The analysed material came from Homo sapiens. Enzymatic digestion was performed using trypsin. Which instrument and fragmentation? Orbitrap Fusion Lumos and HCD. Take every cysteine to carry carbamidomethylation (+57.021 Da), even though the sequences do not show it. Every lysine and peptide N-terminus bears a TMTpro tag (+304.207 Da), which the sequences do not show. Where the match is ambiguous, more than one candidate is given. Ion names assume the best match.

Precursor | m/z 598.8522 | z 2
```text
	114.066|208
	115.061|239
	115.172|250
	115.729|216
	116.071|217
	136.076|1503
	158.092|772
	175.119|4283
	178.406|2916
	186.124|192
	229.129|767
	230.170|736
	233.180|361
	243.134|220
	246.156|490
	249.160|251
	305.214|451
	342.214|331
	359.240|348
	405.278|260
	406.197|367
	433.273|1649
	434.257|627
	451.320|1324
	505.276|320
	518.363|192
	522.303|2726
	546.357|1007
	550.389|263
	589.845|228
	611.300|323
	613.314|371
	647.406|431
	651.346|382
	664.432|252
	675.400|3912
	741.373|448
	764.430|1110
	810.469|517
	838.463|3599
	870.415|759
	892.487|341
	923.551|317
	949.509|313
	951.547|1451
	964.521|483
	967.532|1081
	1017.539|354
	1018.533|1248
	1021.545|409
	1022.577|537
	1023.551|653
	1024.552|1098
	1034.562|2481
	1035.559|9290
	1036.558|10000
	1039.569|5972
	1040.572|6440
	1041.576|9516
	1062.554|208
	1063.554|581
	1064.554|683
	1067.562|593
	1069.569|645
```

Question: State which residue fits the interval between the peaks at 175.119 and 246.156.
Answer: A residue mass of 71.037, that of alanine (A), matches the observed gap of 71.037.

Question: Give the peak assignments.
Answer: 175.119: y1; 675.400: b3; 838.463: b4; 522.303: y4; 433.273: b1; 136.076: Imm-Y; 951.547: b5; 764.430: y6; 546.357: b2; 158.092: y1-NH3; 229.129: y2-NH3; 1022.577: b6; 810.469: a4; 246.156: y2; 305.214: cleaved tag; 647.406: a3; 651.346: y5; 406.197: int LEY; 359.240: y3; 342.214: y3-NH3; 505.276: y4-NH3; 923.551: a5; 405.278: a1; 589.845: precursor-H2O++; 518.363: a2

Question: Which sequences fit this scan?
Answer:
#1 QLEYLAR (confidence 99%)

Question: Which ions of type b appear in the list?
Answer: b1, b2, b3, b4, b5 and b6.

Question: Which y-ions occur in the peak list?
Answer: y1, y2, y3, y4, y5 and y6.